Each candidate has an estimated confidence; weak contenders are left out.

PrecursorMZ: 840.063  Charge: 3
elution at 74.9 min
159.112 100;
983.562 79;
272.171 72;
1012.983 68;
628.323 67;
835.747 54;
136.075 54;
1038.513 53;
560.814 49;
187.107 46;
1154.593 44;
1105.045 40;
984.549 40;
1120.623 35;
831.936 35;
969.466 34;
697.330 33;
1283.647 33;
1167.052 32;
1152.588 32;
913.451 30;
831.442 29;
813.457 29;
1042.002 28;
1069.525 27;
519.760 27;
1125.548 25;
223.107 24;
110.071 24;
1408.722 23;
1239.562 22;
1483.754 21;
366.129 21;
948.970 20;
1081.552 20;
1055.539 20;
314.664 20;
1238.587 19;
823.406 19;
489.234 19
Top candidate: SVSYDAATGTLTIVDSNDKSVSC(+57.02)K (toss-up, 60%)
Neutral mass: 2517.167 Da
Fragment matches:
823.406: y7
1238.587: y11
187.107: b2 +SV
159.112: a2
136.075: immonium Y

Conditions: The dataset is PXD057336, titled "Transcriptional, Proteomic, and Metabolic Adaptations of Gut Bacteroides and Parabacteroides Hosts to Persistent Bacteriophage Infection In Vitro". Cleaved with trypsin. MS instrument: Orbitrap Exploris 480 | fragmentation: HCD.